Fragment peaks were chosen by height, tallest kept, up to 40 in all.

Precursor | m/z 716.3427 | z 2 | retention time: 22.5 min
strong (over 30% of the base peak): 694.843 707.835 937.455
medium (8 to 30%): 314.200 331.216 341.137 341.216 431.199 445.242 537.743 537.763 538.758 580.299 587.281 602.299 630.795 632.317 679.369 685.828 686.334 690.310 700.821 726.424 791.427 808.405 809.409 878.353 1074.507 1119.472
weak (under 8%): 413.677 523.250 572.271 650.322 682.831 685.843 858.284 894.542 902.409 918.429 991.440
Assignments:
mz,ion
537.763,y8++
538.758,b8-H2O++
580.299,y4
630.795,y9++
679.369,y5
707.835,precursor-NH3++
808.405,y6
937.455,y7
1074.507,y8
Shortlist: {"K[Carbamyl]WHEEVEIYR": 0.90}
Modified residues: carbamylation on K1
Formula: C65H94N18O19
Precursor error: -16.3 ppm
Cleavages seen: 6 of 9
Stretches of unproven order: E7-R10

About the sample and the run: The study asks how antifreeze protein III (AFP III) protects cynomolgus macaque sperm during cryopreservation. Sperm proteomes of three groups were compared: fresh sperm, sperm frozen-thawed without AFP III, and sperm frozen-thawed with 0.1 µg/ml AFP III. Conditions of this sample: organism: Macaca fascicularis; material: sperm. Enzymatic digestion was performed using trypsin. Analysis was carried out on timsTOF Pro.